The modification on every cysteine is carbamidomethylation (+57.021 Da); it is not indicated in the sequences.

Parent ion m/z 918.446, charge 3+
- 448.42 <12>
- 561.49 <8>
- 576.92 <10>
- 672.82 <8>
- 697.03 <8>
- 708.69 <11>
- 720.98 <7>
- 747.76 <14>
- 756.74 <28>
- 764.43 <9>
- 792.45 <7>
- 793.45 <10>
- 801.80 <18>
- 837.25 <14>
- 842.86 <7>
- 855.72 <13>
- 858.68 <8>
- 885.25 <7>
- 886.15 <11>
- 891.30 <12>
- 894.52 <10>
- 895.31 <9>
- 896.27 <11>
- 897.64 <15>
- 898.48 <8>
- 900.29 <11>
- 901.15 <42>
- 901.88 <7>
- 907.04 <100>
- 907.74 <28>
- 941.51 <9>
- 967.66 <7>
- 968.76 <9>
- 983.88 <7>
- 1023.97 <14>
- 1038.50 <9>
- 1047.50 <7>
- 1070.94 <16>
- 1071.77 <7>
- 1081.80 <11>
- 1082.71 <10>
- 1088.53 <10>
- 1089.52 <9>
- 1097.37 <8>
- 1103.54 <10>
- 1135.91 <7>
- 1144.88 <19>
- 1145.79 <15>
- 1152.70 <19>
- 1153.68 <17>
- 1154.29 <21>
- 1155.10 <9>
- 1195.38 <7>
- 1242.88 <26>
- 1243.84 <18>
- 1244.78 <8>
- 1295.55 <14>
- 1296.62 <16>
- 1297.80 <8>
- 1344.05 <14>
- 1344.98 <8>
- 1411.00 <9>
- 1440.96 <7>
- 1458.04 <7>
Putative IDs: {"HTGPGVLSM[+15.9949]ANAGSNTN[+0.9840]GSQFFITTVK": "leaning, 80%", "HTGP[+15.9949]GVLSMANAGSNTN[+0.9840]GSQFFITTVK": "doubtful, 5%"}
Annotated peaks (top candidate): y4 = 448.42, y5 = 561.49, b12^2 = 576.92, y12^2 = 672.82, b15-H2O^2 = 697.03, y6 = 708.69, b16-H2O^2 = 747.76, b16^2 = 756.74, y15^2 = 801.80, y16^2 = 837.25, b18^2 = 842.86, y7 = 855.72, y17-H2O^2 = 885.25, b19^2 = 886.15, b10 = 967.66, y8 = 983.88, y9 = 1070.94, y9 isotope = 1071.77, b11 = 1081.80, b22^2 = 1097.37, b23-H2O^2 = 1144.88, b12 or y22^2 = 1152.70, b24-H2O^2 = 1195.38, y11 = 1242.88, y11 isotope = 1243.84, b26-H2O^2 = 1295.55, b14 = 1296.62, b14 isotope = 1297.80, y12 = 1344.05, y12 isotope = 1344.98, b15 = 1411.00, y13-NH3 = 1440.96, y13 = 1458.04

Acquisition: Sample species: Selaginella moellendorffii. Experimental condition: run type: fraction series; material: green tissue; extract: native protein extract, size exclusion chromatography; fraction: SEC fraction 33. Enzymatic digestion was performed using trypsin. Spectra from Orbitrap Fusion Lumos. Low-resolution MS/MS; allow 0.5 m/z on fragment masses.